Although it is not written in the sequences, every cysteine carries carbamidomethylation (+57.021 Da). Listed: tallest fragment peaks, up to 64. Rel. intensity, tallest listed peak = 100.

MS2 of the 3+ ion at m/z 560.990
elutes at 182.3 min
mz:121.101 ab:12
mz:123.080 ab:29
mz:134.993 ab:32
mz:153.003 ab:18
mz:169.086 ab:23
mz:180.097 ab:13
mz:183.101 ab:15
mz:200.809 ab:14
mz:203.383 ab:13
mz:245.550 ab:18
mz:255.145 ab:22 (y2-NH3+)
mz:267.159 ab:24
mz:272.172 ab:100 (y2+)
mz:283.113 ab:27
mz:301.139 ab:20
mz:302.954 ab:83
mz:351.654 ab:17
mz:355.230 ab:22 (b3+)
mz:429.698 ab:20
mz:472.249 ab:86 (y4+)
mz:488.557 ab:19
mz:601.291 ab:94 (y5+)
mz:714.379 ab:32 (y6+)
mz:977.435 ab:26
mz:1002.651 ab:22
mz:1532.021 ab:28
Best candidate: QLLLGLLESLEAEPR [90%]
Mods: none | Formula: C75H129N19O24 | Share of listed intensity explained: 43% | Cleavages seen: 5 of 14 | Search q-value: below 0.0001 | Protein match: ANK_REP_REGION domain-containing protein (CELE_F22G12.4, O45398) | Residues: 1026-1040 | Protein's organism: Caenorhabditis elegans | Observed mass: 1679.948 Da | Residues the ladder does not order: Q1-L3, L4-S9, A12-E13, P14-R15

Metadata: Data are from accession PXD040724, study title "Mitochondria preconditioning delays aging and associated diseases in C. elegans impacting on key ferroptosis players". The sample was sourced from Caenorhabditis elegans. About 4000 worms per sample lysed with a TissueLyser II, in-solution tryptic digestion, micro-SPE clean-up, LC-MS/MS on a Q Exactive. Recorded for this sample: material: whole worms; extract: tryptic digest of worm lysate. Proteolysis: trypsin. Spectra from Q Exactive.